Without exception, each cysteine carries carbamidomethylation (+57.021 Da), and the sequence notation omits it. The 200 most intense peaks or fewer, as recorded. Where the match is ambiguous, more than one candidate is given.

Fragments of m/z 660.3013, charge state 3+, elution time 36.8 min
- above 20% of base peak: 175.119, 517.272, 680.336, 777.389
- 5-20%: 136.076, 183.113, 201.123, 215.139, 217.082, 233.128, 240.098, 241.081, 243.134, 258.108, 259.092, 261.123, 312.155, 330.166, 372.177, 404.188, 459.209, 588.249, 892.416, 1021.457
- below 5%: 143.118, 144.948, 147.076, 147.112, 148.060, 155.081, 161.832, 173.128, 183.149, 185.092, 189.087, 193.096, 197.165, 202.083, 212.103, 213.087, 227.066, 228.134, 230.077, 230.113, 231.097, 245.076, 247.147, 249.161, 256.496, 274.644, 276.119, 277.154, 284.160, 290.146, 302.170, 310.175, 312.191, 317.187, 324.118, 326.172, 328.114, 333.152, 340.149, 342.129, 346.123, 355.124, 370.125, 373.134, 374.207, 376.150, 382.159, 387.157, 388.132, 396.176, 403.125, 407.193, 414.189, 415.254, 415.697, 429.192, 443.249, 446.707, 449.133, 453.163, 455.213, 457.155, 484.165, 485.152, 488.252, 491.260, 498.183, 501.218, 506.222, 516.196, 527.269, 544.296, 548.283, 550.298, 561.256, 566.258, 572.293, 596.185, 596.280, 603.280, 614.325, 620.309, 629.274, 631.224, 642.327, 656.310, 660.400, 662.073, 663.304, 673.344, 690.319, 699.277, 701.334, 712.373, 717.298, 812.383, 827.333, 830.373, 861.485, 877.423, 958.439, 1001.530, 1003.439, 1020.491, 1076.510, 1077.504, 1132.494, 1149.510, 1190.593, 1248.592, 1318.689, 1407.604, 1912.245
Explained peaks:
136.076,Y immonium
173.128,a2
175.119,y1
183.113,b2-H2O
185.092,int(DP-CO)
189.087,int(SE-CO)
201.123,b2
202.083,int(ND-CO)
213.087,int(DP)
215.139,int(EI-CO)
217.082,int(SE)
227.066,int(ED-H2O)
228.134,int(LN)
230.077,int(ND)
230.113,int(EQ-CO)
231.097,int(EE-CO)
233.128,int(PY-CO)
240.098,int(EQ-H2O)
241.081,int(EE-H2O)
243.134,int(EI)
245.076,int(ED)
249.161,int(YL-CO)
258.108,int(EQ)
259.092,int(EE)
261.123,int(PY)
277.154,int(YL)
290.146,y2
302.170,a3
312.155,b3-H2O
324.118,int(EDP-H2O)
330.166,b3
342.129,int(EDP)
355.124,int(QED-H2O)
370.125,int(EEE-H2O)
372.177,int(EIE)
373.134,int(QED)
374.207,int(PYL)
376.150,int(DPY)
388.132,int(EEE)
404.188,y3
415.254,a4
443.249,b4
446.707,y7²⁺
459.209,int(SEIE)
488.252,int(PYLN)
501.218,int(EIEE)
506.222,int(YLND)
516.196,int(EEEQ)
517.272,y4
544.296,a5
566.258,y9-H2O²⁺
572.293,b5
603.280,int(PYLND)
663.304,y5-NH3
673.344,a6
680.336,y5
701.334,b6
777.389,y6
830.373,b7
892.416,y7
958.439,b8
1003.439,y8-H2O
1021.457,y8
1132.494,y9-NH3
1149.510,y9
1407.604,y11
Best candidate: ISEIEEEQEDPYLNDR
Match probability: 0.99
PTMs: none | Precursor mass error: +0.9 ppm | Intensity explained: 84% | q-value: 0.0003 | Protein match: Fibulin-1 (FBLN1, A0A8P0P8W2) | Position in protein: 223-238 | Observed mass: 1977.882 Da | Order not shown by the fragments: I1-S2

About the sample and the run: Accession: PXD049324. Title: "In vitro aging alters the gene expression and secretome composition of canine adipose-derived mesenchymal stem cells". The sample was sourced from Canis lupus familiaris. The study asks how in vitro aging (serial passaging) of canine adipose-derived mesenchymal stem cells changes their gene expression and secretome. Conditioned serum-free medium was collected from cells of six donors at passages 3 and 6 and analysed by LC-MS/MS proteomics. Conditions of this sample: strain: adipose-derived mesenchymal stem cells; material: secretome (conditioned culture medium); health: healthy donor; medium: serum-free DMEM low glucose, 48 h; extract: TCA/deoxycholate protein precipitation, trypsin digest. The enzyme used for digestion was trypsin. Data were collected on Q Exactive Plus.